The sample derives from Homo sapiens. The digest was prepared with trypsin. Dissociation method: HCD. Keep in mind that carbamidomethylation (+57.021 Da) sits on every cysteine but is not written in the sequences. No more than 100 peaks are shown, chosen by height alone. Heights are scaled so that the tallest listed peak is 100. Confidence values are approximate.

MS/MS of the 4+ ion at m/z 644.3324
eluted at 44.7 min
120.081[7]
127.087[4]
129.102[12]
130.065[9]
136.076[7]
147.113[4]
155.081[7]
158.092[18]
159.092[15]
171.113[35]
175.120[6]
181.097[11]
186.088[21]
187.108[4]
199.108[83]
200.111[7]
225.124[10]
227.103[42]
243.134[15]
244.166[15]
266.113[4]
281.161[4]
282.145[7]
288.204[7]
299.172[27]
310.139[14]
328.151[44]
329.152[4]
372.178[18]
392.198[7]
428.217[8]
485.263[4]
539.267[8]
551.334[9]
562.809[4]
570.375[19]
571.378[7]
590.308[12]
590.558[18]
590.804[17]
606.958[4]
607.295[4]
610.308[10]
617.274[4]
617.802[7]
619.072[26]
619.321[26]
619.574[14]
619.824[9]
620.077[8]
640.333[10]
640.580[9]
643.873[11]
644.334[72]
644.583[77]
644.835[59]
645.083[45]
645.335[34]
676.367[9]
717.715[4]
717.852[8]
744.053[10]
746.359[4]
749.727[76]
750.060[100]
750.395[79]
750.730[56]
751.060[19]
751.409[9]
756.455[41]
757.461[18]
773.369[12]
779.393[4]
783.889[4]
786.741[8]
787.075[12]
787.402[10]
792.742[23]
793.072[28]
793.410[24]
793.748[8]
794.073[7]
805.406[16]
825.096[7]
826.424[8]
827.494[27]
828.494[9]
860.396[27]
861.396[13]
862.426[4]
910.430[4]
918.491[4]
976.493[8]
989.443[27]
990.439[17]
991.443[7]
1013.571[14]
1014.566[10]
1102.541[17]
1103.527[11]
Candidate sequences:
1. TPEPSPLRAESHMQWAWGRLPK 90%
Modified residues: none; Theoretical neutral mass: 2573.2961 Da; Precursor error: +1.7 ppm; Share of listed intensity explained: 64%; Backbone bonds with an ion: 9 of 21; Source protein: Phosphatidate phosphatase LPIN3 (LPIN3, Q9BQK8); Residues: 232-253; Species: Homo sapiens; Precursor neutral mass: 2573.300 Da
Identified fragments:
147.113  y1
244.166  y2
570.375  y5
756.455  y6
827.494  y7
1013.571  y8
749.727  y19^3+
792.742  y20^3+
825.096  y21^3+
619.072  y21^4+
199.108  b2
328.151  b3
606.958  b16^3+
129.102  y1-18
562.809  y9-17^2+
181.097  b2-18
310.139  b3-18
171.113  a2
644.334  p^4+
282.145  int. PSP
551.334  int. PSPLR
159.092  immonium W
200.111  b2 13C
329.152  b3 13C
571.378  y5 13C
607.295  b16^3+ 13C
619.321  y21^4+ 13C
619.574  y21^4+ 13C2
619.824  y21^4+ 13C3
644.583  p^4+ 13C
644.835  p^4+ 13C2
645.083  p^4+ 13C3
750.060  y19^3+ 13C
750.395  y19^3+ 13C2
750.730  y19^3+ 13C3
757.461  y6 13C
793.072  y20^3+ 13C
793.410  y20^3+ 13C2
793.748  y20^3+ 13C3
828.494  y7 13C
1014.566  y8 13C